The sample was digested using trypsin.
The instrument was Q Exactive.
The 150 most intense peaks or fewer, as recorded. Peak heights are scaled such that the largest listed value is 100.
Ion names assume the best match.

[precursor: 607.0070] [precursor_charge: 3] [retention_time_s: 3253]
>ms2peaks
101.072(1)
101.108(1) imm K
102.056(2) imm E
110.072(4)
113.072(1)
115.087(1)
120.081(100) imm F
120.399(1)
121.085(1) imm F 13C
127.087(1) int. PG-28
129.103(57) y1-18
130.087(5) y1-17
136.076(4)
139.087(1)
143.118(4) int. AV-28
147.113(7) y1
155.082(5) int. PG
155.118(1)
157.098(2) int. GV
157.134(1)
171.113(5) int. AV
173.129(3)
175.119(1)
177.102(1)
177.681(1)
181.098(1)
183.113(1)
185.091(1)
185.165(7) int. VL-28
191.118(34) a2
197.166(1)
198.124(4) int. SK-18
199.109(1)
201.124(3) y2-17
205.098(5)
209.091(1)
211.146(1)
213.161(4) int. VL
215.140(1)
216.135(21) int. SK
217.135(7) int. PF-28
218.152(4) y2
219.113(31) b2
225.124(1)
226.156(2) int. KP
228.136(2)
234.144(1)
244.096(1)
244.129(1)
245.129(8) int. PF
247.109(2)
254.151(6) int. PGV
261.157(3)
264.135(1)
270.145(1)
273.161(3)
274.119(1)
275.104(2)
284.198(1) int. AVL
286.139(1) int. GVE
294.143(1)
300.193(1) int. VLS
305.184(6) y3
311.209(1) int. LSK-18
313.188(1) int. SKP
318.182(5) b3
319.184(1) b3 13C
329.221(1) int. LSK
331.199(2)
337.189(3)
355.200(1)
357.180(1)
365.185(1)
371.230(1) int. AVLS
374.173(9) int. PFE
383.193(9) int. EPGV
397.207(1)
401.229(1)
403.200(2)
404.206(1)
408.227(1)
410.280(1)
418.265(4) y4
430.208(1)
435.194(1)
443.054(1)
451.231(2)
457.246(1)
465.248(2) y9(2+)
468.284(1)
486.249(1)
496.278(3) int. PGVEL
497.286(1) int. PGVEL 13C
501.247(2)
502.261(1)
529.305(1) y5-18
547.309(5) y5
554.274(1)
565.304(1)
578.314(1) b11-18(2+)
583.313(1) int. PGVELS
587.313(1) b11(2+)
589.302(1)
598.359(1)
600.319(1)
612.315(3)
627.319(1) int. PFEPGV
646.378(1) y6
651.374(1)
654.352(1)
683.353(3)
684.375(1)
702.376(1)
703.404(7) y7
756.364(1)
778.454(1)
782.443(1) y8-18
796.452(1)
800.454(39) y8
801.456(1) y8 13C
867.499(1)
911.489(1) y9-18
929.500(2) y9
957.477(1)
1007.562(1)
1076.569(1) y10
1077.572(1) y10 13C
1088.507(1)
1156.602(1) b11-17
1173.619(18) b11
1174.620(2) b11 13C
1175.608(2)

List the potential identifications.
FAVLSKPFEPGVELSAK
Probability: 99%

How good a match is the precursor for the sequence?
Taking 607.0049 as the calculated m/z, the error equals +3.5 ppm.

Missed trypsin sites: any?
Missed cleavages: none.